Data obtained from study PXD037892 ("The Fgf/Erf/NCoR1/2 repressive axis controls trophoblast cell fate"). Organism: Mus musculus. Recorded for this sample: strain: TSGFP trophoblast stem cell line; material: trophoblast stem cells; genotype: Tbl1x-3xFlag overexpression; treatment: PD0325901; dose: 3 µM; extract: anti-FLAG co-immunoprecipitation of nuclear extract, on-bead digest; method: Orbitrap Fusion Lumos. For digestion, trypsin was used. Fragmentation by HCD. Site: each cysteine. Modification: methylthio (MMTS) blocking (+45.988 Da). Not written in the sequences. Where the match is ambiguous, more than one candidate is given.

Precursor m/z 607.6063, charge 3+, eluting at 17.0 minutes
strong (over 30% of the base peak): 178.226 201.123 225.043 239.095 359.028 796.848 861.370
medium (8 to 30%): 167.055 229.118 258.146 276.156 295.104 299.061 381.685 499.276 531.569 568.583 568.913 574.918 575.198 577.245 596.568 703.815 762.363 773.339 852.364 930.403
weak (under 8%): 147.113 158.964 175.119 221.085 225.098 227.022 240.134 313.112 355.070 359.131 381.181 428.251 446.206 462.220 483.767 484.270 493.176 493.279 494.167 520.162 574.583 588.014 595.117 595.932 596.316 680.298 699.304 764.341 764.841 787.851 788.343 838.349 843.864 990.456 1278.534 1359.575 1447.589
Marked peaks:
- 147.113: y1
- 276.156: y2
- 462.220: y4
- 577.245: y5
- 762.363: y7
- 381.685: y7^2
- 446.206: y8^2
- 1278.534: y11
- 703.815: y12^2
- 796.848: y14^2
- 531.569: y14^3
- 861.370: y15^2
- 574.583: y15^3
- 229.118: b2
- 930.403: b8
- 680.298: b12^2
- 787.851: y14-18^2
- 788.343: y14-17^2
- 852.364: y15-18^2
- 201.123: a2
- 258.146: a3
Hits:
  VEGEKEEEEGKDGEEK (99%)
Modifications: none; Precursor mass error: +0.6 ppm; Explained intensity: 43%; Bond coverage: 10 of 15; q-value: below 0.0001; Protein match: GDNF-inducible zinc finger protein 1 (Gzf1, Q4VBD9); Residues: 295-310; Organism: Mus musculus